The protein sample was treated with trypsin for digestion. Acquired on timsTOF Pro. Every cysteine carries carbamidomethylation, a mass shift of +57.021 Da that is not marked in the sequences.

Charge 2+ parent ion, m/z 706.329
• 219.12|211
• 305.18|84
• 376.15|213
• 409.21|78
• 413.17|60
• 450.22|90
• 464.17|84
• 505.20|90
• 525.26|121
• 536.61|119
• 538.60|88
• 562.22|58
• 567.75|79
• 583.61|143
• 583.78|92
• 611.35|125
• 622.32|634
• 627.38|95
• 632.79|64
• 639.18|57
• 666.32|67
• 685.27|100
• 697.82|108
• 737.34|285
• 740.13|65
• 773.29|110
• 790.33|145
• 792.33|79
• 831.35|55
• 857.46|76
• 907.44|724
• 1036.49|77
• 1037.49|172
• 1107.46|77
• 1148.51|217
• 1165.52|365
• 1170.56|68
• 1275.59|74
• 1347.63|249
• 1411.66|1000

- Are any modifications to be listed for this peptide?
  Yes, specifically oxidation on M1.

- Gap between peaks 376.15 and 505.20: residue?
  It works out to 129.05, which fits glutamate (E) (residue mass 129.04).

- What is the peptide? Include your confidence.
  M[Oxidation]VEEGIDPGYASK
Reliability: 0.99
Runners-up: none in contention

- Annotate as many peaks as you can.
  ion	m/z
a2	219.12
y3	305.18
b3	376.15
b4	505.20
y5	525.26
b5	562.22
y6	622.32
y12^2+	632.79
precursor-17^2+	697.82
y7	737.34
b7	790.33
y9	907.44
y10	1036.49
b10	1107.46
y11-17	1148.51
y11	1165.52

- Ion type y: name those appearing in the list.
  y3, y5, y6, y7, y9, y10, y11 and y12.

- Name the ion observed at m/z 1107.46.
  Peak m/z 1107.46 -> b10: the first 10 residues (MVEEGIDPGY), charge 1+.

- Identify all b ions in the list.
  b3, b4, b5, b7 and b10.